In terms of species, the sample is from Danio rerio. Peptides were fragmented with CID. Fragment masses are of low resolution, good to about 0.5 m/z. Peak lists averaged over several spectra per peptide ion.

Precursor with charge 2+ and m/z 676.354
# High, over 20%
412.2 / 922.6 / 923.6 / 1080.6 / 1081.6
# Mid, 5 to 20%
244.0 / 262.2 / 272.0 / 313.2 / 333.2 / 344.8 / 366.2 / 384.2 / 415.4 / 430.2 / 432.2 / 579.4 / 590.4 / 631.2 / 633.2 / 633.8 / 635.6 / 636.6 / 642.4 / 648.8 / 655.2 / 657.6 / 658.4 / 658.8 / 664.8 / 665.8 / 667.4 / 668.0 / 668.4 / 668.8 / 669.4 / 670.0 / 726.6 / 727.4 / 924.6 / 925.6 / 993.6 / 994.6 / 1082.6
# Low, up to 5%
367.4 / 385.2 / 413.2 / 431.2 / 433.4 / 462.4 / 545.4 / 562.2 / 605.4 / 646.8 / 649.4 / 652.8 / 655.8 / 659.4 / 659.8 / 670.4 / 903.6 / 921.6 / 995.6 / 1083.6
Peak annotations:
* 262.2 = y2
* 333.2 = y3
* 432.2 = y4
* 579.4 = y5
* 922.6 = y8
* 993.6 = y9
* 1080.6 = y10
* 590.4 = y11++
* 430.2 = b5
* 412.2 = b5-H2O
* 667.4 = precursor-H2O++
* 413.2 = b5-H2O 13C
* 431.2 = b5 13C
* 923.6 = y8 13C
* 994.6 = y9 13C
* 1081.6 = y10 13C
Hits:
1. DGVSAPVFFVASR	99%
Elemental formula: C62H94N16O18
Monoisotopic mass: 1350.6932 Da
Matched intensity: 52%
Bonds covered: 8 of 12
Order not fixed by the main ion series: D1-G2, P6-F8, S12-R13